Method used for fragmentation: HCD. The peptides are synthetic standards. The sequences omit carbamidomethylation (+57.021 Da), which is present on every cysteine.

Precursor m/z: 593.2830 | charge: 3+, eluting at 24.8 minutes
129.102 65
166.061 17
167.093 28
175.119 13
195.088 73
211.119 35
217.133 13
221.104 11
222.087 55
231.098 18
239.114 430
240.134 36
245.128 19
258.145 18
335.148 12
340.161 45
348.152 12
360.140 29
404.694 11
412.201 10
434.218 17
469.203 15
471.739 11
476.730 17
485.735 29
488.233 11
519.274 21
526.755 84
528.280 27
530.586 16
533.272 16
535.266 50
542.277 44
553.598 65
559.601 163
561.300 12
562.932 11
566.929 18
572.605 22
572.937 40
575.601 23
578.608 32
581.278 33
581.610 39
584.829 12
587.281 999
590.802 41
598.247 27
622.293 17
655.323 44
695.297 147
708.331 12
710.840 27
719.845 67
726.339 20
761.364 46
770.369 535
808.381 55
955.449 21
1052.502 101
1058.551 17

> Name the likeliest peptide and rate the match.
1. THTEEKPFICTVCR	very strong, 99%

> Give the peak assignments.
p-18^3 (587.281), y12^2 (770.369), b2 (239.114), y13^3 (559.601), y5 (695.297), y8 (1052.502), y8^2 (526.755), y11^2 (719.845), y6 (808.381), y4 (535.266), y12-18^2 (761.364), b3 (340.161), y10^2 (655.323), b9^2 (542.277), y9^2 (590.802), int(EK-18) (240.134), a2 (211.119), int(TEE) (360.140), b8^2 (485.735), y11-18^2 (710.840), b5 (598.247), y7 (955.449), b6 (726.339), int(PF) (245.128), int(EK) (258.145), int(TE) (231.098), b8-18^2 (476.730), b10^2 (622.293), y3 (434.218), b9-18^2 (533.272), b4 (469.203), y1 (175.119), int(PF-28) (217.133), y5^2 (348.152), b6-18 (708.331), y2 (335.148), b2-18 (221.104), int(TEEK) (488.233), y6^2 (404.694), b7^2 (412.201)